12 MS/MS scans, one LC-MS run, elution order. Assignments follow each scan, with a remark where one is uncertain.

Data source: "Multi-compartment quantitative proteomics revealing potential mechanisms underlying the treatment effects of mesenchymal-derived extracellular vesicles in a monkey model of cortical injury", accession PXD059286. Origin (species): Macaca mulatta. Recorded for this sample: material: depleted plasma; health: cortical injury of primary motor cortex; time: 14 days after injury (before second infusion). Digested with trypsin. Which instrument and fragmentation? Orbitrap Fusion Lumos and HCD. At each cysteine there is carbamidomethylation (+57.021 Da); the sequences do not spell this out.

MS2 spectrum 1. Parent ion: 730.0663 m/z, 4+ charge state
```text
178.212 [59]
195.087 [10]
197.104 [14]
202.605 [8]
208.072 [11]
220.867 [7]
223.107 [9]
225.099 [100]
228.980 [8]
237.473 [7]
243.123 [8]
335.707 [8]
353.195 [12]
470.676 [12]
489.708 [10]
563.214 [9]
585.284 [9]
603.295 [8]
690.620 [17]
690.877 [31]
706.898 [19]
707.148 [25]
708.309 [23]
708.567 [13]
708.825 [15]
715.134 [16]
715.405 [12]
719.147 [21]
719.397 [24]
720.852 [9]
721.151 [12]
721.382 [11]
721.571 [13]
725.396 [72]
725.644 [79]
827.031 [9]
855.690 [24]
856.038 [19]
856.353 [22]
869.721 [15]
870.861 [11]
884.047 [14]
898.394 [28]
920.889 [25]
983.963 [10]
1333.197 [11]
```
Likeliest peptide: SHKSYSCQVTHEGSTVEKTVAPAECS and a calcium ion in place of two protons (+37.947 Da), position not fixed by the fragments, uncertain
Peak labels:
```text
178.212 [59] "unassigned"
195.087 [10] "unassigned"
197.104 [14] "a2"
202.605 [8] "unassigned"
208.072 [11] "unassigned"
220.867 [7] "unassigned"
223.107 [9] "unassigned"
225.099 [100] "b2"
228.980 [8] "unassigned"
237.473 [7] "unassigned"
243.123 [8] "unassigned"
335.707 [8] "unassigned"
353.195 [12] "b3"
470.676 [12] "unassigned"
489.708 [10] "b8++"
563.214 [9] "y5"
585.284 [9] "b5-H2O"
603.295 [8] "b5"
690.620 [17] "unassigned"
690.877 [31] "unassigned"
706.898 [19] "unassigned"
707.148 [25] "unassigned"
708.309 [23] "y25++++"
708.567 [13] "unassigned"
708.825 [15] "unassigned"
715.134 [16] "unassigned"
715.405 [12] "unassigned"
719.147 [21] "unassigned"
719.397 [24] "unassigned"
720.852 [9] "unassigned"
721.151 [12] "unassigned"
721.382 [11] "unassigned"
721.571 [13] "unassigned"
725.396 [72] "unassigned"
725.644 [79] "unassigned"
827.031 [9] "unassigned"
855.690 [24] "y23+++"
856.038 [19] "unassigned"
856.353 [22] "unassigned"
869.721 [15] "unassigned"
870.861 [11] "unassigned"
884.047 [14] "unassigned"
898.394 [28] "y24+++"
920.889 [25] "y17++"
983.963 [10] "unassigned"
1333.197 [11] "unassigned"
```

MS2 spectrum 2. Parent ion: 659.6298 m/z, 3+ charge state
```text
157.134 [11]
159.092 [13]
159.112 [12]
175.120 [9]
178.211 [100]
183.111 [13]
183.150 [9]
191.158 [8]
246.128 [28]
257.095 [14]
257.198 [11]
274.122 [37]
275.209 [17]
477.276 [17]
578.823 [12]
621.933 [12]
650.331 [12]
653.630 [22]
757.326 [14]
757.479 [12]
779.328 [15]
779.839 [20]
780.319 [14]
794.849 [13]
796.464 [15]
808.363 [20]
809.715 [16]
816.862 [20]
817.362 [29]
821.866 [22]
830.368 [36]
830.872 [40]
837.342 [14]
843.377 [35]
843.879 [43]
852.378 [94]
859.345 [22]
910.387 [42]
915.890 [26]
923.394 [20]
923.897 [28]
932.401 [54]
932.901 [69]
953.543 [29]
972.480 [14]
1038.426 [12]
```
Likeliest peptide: LCAGYSENTFTEYKKK + a calcium ion in place of two protons (+37.947 Da) (site open), uncertain
Peak labels:
```text
157.134 [11] "unassigned"
159.092 [13] "unassigned"
159.112 [12] "unassigned"
175.120 [9] "unassigned"
178.211 [100] "unassigned"
183.111 [13] "unassigned"
183.150 [9] "unassigned"
191.158 [8] "unassigned"
246.128 [28] "a2"
257.095 [14] "unassigned"
257.198 [11] "y2-H2O"
274.122 [37] "b2"
275.209 [17] "y2"
477.276 [17] "unassigned"
578.823 [12] "unassigned"
621.933 [12] "y15+++"
650.331 [12] "unassigned"
653.630 [22] "p-H2O+++"
757.326 [14] "unassigned"
757.479 [12] "unassigned"
779.328 [15] "unassigned"
779.839 [20] "y12-NH3++"
780.319 [14] "unassigned"
794.849 [13] "unassigned"
796.464 [15] "y6"
808.363 [20] "unassigned"
809.715 [16] "unassigned"
816.862 [20] "y13++"
817.362 [29] "y13++ 13C"
821.866 [22] "unassigned"
830.368 [36] "unassigned"
830.872 [40] "unassigned"
837.342 [14] "unassigned"
843.377 [35] "y14-H2O++"
843.879 [43] "y14-NH3++"
852.378 [94] "y14++"
859.345 [22] "unassigned"
910.387 [42] "unassigned"
915.890 [26] "b15++"
923.394 [20] "y15-H2O++"
923.897 [28] "y15-H2O++ 13C"
932.401 [54] "y15++"
932.901 [69] "y15++ 13C"
953.543 [29] "unassigned"
972.480 [14] "unassigned"
1038.426 [12] "unassigned"
```

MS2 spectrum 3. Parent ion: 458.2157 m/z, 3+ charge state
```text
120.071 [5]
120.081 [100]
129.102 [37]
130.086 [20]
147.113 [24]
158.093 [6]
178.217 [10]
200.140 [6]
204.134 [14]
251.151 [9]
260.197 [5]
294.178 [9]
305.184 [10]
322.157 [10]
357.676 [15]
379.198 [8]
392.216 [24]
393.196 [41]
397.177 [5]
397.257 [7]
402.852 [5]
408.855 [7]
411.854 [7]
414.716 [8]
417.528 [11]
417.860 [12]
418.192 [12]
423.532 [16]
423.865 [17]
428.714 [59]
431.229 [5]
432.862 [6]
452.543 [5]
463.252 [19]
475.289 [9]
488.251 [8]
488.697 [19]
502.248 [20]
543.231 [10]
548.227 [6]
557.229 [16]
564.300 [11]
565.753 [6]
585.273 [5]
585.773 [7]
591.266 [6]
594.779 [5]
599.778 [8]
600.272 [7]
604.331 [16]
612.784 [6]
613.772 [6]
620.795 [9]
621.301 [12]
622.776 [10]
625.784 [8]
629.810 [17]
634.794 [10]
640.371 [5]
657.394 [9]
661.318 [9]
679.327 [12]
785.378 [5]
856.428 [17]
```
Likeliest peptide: not identified

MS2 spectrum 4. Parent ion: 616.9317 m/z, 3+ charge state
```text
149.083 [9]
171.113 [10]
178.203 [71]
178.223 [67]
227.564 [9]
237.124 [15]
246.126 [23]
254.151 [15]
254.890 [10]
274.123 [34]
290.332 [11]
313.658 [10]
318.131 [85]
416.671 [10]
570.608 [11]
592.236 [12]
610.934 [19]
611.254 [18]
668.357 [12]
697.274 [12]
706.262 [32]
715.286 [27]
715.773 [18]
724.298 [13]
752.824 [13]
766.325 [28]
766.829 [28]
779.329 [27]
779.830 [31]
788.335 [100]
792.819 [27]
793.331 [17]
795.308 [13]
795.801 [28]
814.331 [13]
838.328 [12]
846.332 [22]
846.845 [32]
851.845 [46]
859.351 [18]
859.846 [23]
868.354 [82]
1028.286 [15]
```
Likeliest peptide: LCAGYSENTFTEYKK plus a calcium ion in place of two protons (+37.947 Da), site not determined, uncertain
Peak labels:
```text
149.083 [9] "unassigned"
171.113 [10] "unassigned"
178.203 [71] "unassigned"
178.223 [67] "unassigned"
227.564 [9] "unassigned"
237.124 [15] "unassigned"
246.126 [23] "a2"
254.151 [15] "unassigned"
254.890 [10] "unassigned"
274.123 [34] "b2"
290.332 [11] "unassigned"
313.658 [10] "unassigned"
318.131 [85] "unassigned"
416.671 [10] "unassigned"
570.608 [11] "unassigned"
592.236 [12] "unassigned"
610.934 [19] "p-H2O+++"
611.254 [18] "p-NH3+++"
668.357 [12] "y5"
697.274 [12] "unassigned"
706.262 [32] "unassigned"
715.286 [27] "unassigned"
715.773 [18] "unassigned"
724.298 [13] "y11++"
752.824 [13] "y12++"
766.325 [28] "unassigned"
766.829 [28] "unassigned"
779.329 [27] "y13-H2O++"
779.830 [31] "y13-NH3++"
788.335 [100] "y13++"
792.819 [27] "unassigned"
793.331 [17] "unassigned"
795.308 [13] "unassigned"
795.801 [28] "unassigned"
814.331 [13] "unassigned"
838.328 [12] "unassigned"
846.332 [22] "unassigned"
846.845 [32] "unassigned"
851.845 [46] "b14++"
859.351 [18] "y14-H2O++"
859.846 [23] "y14-NH3++"
868.354 [82] "y14++"
1028.286 [15] "unassigned"
```

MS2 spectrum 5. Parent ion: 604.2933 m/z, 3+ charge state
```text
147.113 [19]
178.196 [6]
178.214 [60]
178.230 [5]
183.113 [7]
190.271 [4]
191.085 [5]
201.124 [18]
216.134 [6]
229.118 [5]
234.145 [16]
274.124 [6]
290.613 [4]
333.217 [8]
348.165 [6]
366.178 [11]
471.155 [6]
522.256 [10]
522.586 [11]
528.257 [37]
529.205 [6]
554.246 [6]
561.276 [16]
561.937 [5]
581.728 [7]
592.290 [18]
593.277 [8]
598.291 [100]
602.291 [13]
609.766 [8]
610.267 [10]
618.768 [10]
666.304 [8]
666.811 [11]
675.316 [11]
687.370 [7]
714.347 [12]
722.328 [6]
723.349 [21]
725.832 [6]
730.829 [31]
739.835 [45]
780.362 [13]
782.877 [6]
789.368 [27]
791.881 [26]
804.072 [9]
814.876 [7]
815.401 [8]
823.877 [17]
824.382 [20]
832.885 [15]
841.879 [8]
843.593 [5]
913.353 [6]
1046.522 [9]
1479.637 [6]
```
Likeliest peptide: EVHLEPHVQEIEVSK with a calcium ion in place of two protons (+37.947 Da) (unlocalised), probable
Peak labels:
```text
147.113 [19] "y1"
178.196 [6] "unassigned"
178.214 [60] "unassigned"
178.230 [5] "unassigned"
183.113 [7] "unassigned"
190.271 [4] "unassigned"
191.085 [5] "unassigned"
201.124 [18] "a2"
216.134 [6] "y2-H2O"
229.118 [5] "b2"
234.145 [16] "y2"
274.124 [6] "unassigned"
290.613 [4] "unassigned"
333.217 [8] "y3"
348.165 [6] "b3-H2O"
366.178 [11] "b3"
471.155 [6] "unassigned"
522.256 [10] "unassigned"
522.586 [11] "unassigned"
528.257 [37] "y13+++"
529.205 [6] "unassigned"
554.246 [6] "b9++"
561.276 [16] "y14+++"
561.937 [5] "unassigned"
581.728 [7] "unassigned"
592.290 [18] "unassigned"
593.277 [8] "unassigned"
598.291 [100] "p-H2O+++"
602.291 [13] "unassigned"
609.766 [8] "b10-H2O++"
610.267 [10] "b10-NH3++"
618.768 [10] "b10++"
666.304 [8] "b11-H2O++"
666.811 [11] "y11++"
675.316 [11] "b11++"
687.370 [7] "unassigned"
714.347 [12] "y12-H2O++"
722.328 [6] "unassigned"
723.349 [21] "y12++"
725.832 [6] "unassigned"
730.829 [31] "b12-H2O++"
739.835 [45] "b12++"
780.362 [13] "b13-H2O++"
782.877 [6] "y13-H2O++"
789.368 [27] "b13++"
791.881 [26] "y13++"
804.072 [9] "unassigned"
814.876 [7] "unassigned"
815.401 [8] "unassigned"
823.877 [17] "b14-H2O++"
824.382 [20] "b14-NH3++"
832.885 [15] "b14++"
841.879 [8] "unassigned"
843.593 [5] "unassigned"
913.353 [6] "unassigned"
1046.522 [9] "unassigned"
1479.637 [6] "unassigned"
```

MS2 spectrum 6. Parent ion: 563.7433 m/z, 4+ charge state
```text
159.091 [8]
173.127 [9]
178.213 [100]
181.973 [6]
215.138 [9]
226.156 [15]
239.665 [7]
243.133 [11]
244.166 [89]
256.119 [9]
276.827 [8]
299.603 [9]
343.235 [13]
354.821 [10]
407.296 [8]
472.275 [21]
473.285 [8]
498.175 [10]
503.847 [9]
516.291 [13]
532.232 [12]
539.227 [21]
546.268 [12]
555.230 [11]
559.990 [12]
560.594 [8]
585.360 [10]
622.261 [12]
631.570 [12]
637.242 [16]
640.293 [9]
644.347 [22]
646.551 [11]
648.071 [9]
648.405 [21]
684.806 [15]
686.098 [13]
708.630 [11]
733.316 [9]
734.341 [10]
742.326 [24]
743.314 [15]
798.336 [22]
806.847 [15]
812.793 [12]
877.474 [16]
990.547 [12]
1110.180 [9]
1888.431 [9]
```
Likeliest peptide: KCSYTEDAQCIDGTIEVPK + a calcium ion in place of two protons (+37.947 Da) (site open), uncertain
Peak labels:
```text
159.091 [8] "unassigned"
173.127 [9] "unassigned"
178.213 [100] "unassigned"
181.973 [6] "unassigned"
215.138 [9] "unassigned"
226.156 [15] "y2-H2O"
239.665 [7] "unassigned"
243.133 [11] "unassigned"
244.166 [89] "y2"
256.119 [9] "unassigned"
276.827 [8] "unassigned"
299.603 [9] "unassigned"
343.235 [13] "y3"
354.821 [10] "unassigned"
407.296 [8] "unassigned"
472.275 [21] "y4"
473.285 [8] "unassigned"
498.175 [10] "unassigned"
503.847 [9] "unassigned"
516.291 [13] "unassigned"
532.232 [12] "unassigned"
539.227 [21] "b4"
546.268 [12] "unassigned"
555.230 [11] "unassigned"
559.990 [12] "unassigned"
560.594 [8] "unassigned"
585.360 [10] "y5"
622.261 [12] "b5-H2O"
631.570 [12] "unassigned"
637.242 [16] "unassigned"
640.293 [9] "y11-H2O++"
644.347 [22] "unassigned"
646.551 [11] "unassigned"
648.071 [9] "unassigned"
648.405 [21] "unassigned"
684.806 [15] "y12++"
686.098 [13] "unassigned"
708.630 [11] "unassigned"
733.316 [9] "y13-H2O++"
734.341 [10] "unassigned"
742.326 [24] "y13++"
743.314 [15] "unassigned"
798.336 [22] "y14-NH3++"
806.847 [15] "y14++"
812.793 [12] "unassigned"
877.474 [16] "unassigned"
990.547 [12] "unassigned"
1110.180 [9] "unassigned"
1888.431 [9] "unassigned"
```

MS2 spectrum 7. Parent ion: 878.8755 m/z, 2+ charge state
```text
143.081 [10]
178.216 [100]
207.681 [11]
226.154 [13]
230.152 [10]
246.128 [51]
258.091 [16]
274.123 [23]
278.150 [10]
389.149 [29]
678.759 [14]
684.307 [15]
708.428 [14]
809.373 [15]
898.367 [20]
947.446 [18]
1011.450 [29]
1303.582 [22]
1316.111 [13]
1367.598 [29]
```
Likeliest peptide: CLDPCVISQEMM(ox)EK at M+1, uncertain or CLDPCVISQEM(ox)MEK at M+1, uncertain
Too few site-determining ions to place the modification firmly.
Peak labels, taking the likeliest candidate:
```text
143.081 [10] "unassigned"
178.216 [100] "unassigned"
207.681 [11] "unassigned"
226.154 [13] "unassigned"
230.152 [10] "unassigned"
246.128 [51] "a2"
258.091 [16] "internal-PC"
274.123 [23] "b2"
278.150 [10] "unassigned"
389.149 [29] "b3"
678.759 [14] "unassigned"
684.307 [15] "y11++"
708.428 [14] "unassigned"
809.373 [15] "unassigned"
898.367 [20] "y7"
947.446 [18] "y8-CH4SO"
1011.450 [29] "y8"
1303.582 [22] "unassigned"
1316.111 [13] "unassigned"
1367.598 [29] "y11"
```

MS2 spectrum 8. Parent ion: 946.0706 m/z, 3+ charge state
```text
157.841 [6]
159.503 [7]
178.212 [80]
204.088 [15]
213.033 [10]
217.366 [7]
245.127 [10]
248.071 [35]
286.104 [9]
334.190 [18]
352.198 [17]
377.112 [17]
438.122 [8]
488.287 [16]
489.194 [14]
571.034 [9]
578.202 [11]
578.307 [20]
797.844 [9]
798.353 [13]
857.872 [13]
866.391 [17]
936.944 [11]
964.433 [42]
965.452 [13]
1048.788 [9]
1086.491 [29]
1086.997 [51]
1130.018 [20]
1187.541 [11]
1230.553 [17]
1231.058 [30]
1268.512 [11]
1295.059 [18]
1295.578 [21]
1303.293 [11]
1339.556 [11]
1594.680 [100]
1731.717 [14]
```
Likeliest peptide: SCESNSPFPVHPGTAECCTTEGLE(me)R, outside chance or SCESNSPFPVHPGTAECCTTEGLER(me), outside chance
Too few site-determining ions to place the modification firmly.
Peak labels, taking the likeliest candidate:
```text
157.841 [6] "unassigned"
159.503 [7] "unassigned"
178.212 [80] "unassigned"
204.088 [15] "unassigned"
213.033 [10] "unassigned"
217.366 [7] "unassigned"
245.127 [10] "internal-PF"
248.071 [35] "b2"
286.104 [9] "unassigned"
334.190 [18] "internal-PVH"
352.198 [17] "unassigned"
377.112 [17] "b3"
438.122 [8] "unassigned"
488.287 [16] "y4"
489.194 [14] "unassigned"
571.034 [9] "unassigned"
578.202 [11] "unassigned"
578.307 [20] "internal-PFPVH"
797.844 [9] "y14++"
798.353 [13] "y14++ 13C"
857.872 [13] "y15-NH3++"
866.391 [17] "y15++"
936.944 [11] "unassigned"
964.433 [42] "y17++"
965.452 [13] "unassigned"
1048.788 [9] "unassigned"
1086.491 [29] "y19++"
1086.997 [51] "y19++ 13C"
1130.018 [20] "y20++"
1187.541 [11] "unassigned"
1230.553 [17] "y22++"
1231.058 [30] "y22++ 13C"
1268.512 [11] "y10"
1295.059 [18] "y23++"
1295.578 [21] "unassigned"
1303.293 [11] "unassigned"
1339.556 [11] "b12"
1594.680 [100] "y14"
1731.717 [14] "y15"
```

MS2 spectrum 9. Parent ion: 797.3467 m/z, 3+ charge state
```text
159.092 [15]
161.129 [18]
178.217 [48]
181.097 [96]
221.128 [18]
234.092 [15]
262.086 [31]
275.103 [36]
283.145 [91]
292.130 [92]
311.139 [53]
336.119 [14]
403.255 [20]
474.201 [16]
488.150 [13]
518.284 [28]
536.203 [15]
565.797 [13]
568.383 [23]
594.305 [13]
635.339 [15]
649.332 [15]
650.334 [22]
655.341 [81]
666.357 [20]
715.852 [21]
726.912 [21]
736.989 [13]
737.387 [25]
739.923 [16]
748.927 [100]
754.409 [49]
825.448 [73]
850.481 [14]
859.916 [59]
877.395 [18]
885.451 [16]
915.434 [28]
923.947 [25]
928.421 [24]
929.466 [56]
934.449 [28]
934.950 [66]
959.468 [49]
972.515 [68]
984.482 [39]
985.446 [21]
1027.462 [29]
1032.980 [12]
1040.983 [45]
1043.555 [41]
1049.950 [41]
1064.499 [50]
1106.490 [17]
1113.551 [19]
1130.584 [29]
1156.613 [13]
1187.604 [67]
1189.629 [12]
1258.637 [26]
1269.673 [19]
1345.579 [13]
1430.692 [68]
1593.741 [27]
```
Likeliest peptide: YQEDTCYGDAGSAFAVHDLEK(me), uncertain or YQEDTCYGDAGSAFAVHDLE(me)K, uncertain
Too few site-determining ions to place the modification firmly.
Peak labels, taking the likeliest candidate:
```text
159.092 [15] "unassigned"
161.129 [18] "y1"
178.217 [48] "unassigned"
181.097 [96] "unassigned"
221.128 [18] "unassigned"
234.092 [15] "internal-TC-CO"
262.086 [31] "internal-TC"
275.103 [36] "b2-NH3"
283.145 [91] "unassigned"
292.130 [92] "b2"
311.139 [53] "unassigned"
336.119 [14] "internal-YGD"
403.255 [20] "y3"
474.201 [16] "unassigned"
488.150 [13] "unassigned"
518.284 [28] "y4"
536.203 [15] "b4"
565.797 [13] "y10++"
568.383 [23] "unassigned"
594.305 [13] "y11++"
635.339 [15] "unassigned"
649.332 [15] "unassigned"
650.334 [22] "unassigned"
655.341 [81] "y5"
666.357 [20] "unassigned"
715.852 [21] "y14++"
726.912 [21] "unassigned"
736.989 [13] "unassigned"
737.387 [25] "y6-NH3"
739.923 [16] "unassigned"
748.927 [100] "unassigned"
754.409 [49] "y6"
825.448 [73] "y7"
850.481 [14] "unassigned"
859.916 [59] "unassigned"
877.395 [18] "y16++"
885.451 [16] "unassigned"
915.434 [28] "unassigned"
923.947 [25] "unassigned"
928.421 [24] "unassigned"
929.466 [56] "unassigned"
934.449 [28] "unassigned"
934.950 [66] "unassigned"
959.468 [49] "unassigned"
972.515 [68] "y8"
984.482 [39] "unassigned"
985.446 [21] "y18++"
1027.462 [29] "unassigned"
1032.980 [12] "unassigned"
1040.983 [45] "unassigned"
1043.555 [41] "y9"
1049.950 [41] "y19++"
1064.499 [50] "unassigned"
1106.490 [17] "unassigned"
1113.551 [19] "y10-NH3"
1130.584 [29] "y10"
1156.613 [13] "unassigned"
1187.604 [67] "y11"
1189.629 [12] "unassigned"
1258.637 [26] "y12"
1269.673 [19] "unassigned"
1345.579 [13] "unassigned"
1430.692 [68] "y14"
1593.741 [27] "y15"
```

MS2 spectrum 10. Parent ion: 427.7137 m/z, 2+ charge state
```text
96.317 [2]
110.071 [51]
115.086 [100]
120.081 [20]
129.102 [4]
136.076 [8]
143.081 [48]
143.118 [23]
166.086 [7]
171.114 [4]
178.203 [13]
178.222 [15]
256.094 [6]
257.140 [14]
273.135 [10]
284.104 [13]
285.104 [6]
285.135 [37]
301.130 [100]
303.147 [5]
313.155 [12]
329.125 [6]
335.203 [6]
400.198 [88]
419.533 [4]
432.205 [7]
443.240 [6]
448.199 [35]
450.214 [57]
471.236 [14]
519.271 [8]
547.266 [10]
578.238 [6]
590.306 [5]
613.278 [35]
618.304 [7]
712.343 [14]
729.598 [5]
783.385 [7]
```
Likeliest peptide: AAVYHFF, secure
Peak labels:
```text
96.317 [2] "unassigned"
110.071 [51] "imm H"
115.086 [100] "a2"
120.081 [20] "imm F"
129.102 [4] "unassigned"
136.076 [8] "imm Y"
143.081 [48] "b2"
143.118 [23] "internal-AV-CO"
166.086 [7] "y1"
171.114 [4] "internal-AV"
178.203 [13] "unassigned"
178.222 [15] "unassigned"
256.094 [6] "unassigned"
257.140 [14] "internal-HF-CO"
273.135 [10] "internal-YH-CO"
284.104 [13] "unassigned"
285.104 [6] "unassigned"
285.135 [37] "internal-HF"
301.130 [100] "internal-YH"
303.147 [5] "unassigned"
313.155 [12] "y2"
329.125 [6] "unassigned"
335.203 [6] "unassigned"
400.198 [88] "internal-VYH"
419.533 [4] "unassigned"
432.205 [7] "y3-H2O"
443.240 [6] "unassigned"
448.199 [35] "internal-YHF"
450.214 [57] "y3"
471.236 [14] "internal-AVYH"
519.271 [8] "unassigned"
547.266 [10] "internal-VYHF"
578.238 [6] "unassigned"
590.306 [5] "unassigned"
613.278 [35] "y4"
618.304 [7] "unassigned"
712.343 [14] "y5"
729.598 [5] "unassigned"
783.385 [7] "y6"
```

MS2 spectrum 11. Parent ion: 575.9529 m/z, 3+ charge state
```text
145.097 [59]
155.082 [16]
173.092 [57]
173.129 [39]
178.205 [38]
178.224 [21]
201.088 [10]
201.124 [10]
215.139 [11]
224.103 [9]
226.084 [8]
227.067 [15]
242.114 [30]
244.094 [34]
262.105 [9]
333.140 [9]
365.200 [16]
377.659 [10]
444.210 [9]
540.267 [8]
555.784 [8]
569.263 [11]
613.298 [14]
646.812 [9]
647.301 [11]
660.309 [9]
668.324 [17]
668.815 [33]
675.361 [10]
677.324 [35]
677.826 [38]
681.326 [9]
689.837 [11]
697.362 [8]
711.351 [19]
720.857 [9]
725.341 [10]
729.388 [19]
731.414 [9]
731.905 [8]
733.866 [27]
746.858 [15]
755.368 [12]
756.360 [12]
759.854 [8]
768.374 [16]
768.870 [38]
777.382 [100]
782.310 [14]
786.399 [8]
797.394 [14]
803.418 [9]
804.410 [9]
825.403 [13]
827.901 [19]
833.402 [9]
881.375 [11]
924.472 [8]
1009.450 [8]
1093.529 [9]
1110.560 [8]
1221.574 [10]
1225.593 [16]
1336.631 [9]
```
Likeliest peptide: unidentified

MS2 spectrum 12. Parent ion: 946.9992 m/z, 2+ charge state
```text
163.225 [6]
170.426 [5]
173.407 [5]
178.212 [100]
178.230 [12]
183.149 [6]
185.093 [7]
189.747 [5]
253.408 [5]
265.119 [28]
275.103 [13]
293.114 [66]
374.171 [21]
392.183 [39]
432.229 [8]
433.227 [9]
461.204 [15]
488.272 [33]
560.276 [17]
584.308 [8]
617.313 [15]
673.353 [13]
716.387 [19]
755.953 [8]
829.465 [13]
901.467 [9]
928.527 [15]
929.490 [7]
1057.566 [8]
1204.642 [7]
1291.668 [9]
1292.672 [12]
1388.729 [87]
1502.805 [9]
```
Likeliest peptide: EYVLPSFEVIVEPTE(me)K, favoured or EYVLPSFEVIVEPTEK(me), outside chance
Too few site-determining ions to place the modification firmly.
Peak labels, taking the likeliest candidate:
```text
163.225 [6] "unassigned"
170.426 [5] "unassigned"
173.407 [5] "unassigned"
178.212 [100] "unassigned"
178.230 [12] "unassigned"
183.149 [6] "unassigned"
185.093 [7] "internal-PS"
189.747 [5] "unassigned"
253.408 [5] "unassigned"
265.119 [28] "a2"
275.103 [13] "b2-H2O"
293.114 [66] "b2"
374.171 [21] "b3-H2O"
392.183 [39] "b3"
432.229 [8] "unassigned"
433.227 [9] "unassigned"
461.204 [15] "internal-PSFE"
488.272 [33] "y4"
560.276 [17] "unassigned"
584.308 [8] "b5-H2O"
617.313 [15] "y5"
673.353 [13] "internal-PSFEVI"
716.387 [19] "y6"
755.953 [8] "unassigned"
829.465 [13] "y7"
901.467 [9] "unassigned"
928.527 [15] "y8"
929.490 [7] "unassigned"
1057.566 [8] "y9"
1204.642 [7] "y10"
1291.668 [9] "y11"
1292.672 [12] "y11 13C"
1388.729 [87] "y12"
1502.805 [9] "b13"
```